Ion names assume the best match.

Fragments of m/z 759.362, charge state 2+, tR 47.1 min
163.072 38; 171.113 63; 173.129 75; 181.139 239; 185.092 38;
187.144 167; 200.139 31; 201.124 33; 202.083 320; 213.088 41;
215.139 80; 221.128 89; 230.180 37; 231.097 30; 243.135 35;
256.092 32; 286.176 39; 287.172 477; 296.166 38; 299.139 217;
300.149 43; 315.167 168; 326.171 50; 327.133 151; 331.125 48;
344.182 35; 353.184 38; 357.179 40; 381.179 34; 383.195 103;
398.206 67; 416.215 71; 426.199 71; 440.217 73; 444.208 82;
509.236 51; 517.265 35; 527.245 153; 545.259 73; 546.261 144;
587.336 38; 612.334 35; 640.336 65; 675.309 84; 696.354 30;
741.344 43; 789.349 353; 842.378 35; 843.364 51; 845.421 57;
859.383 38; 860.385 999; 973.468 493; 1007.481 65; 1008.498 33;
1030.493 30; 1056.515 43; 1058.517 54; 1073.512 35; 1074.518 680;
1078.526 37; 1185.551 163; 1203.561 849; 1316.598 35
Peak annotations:
y1 +R(+6.02) 181.139
y2 +D 296.166
y3 +S 383.195
y4 +Y 546.261
y5 +E 675.309
y6 +N 789.349
y7 +A 860.385
y8 +I 973.468
y9 +T 1074.518
y10 +E 1203.561
b3 +SGG 202.083
b4 +I 315.167
b5 +E 444.208
b6 +T 545.259
y7-H2O 842.378
y7-NH3 843.364
y9-H2O 1056.515
y10-H2O 1185.551
b5-H2O 426.199
b6-H2O 527.245
b7-H2O 640.336
a4 287.172
a5 416.215
a6 517.265
int(GI) 171.113
int(TI-CO) 187.144
int(ET-H2O) 213.088
int(TI) 215.139
int(ET) 231.097
int(IE) 243.135
int(TIA) 286.176
int(IET-H2O) 326.171
int(IET) 344.182
int(GGIE) 357.179
Best hit: SGGIETIANEYSDR(+6.02), very high
Modified residues: a heavy SILAC label on R14
Calculated monoisotopic mass: 1516.7101 Da
Cleavages seen: 11 of 13
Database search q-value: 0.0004
Organism: Homo sapiens
Precursor neutral mass: 1516.709 Da
Residues the ladder does not order: S1-G3

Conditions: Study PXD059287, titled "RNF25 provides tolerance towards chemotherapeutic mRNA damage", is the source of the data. In terms of species, the sample is from Homo sapiens. The sample: strain: HAP1; material: cells; dose: 5 µM; time: 4 hours; extract: diGly (ubiquitin remnant) peptide enrichment. Digestion was done with trypsin. Fragmentation by HCD; spectra measured on Q Exactive Plus.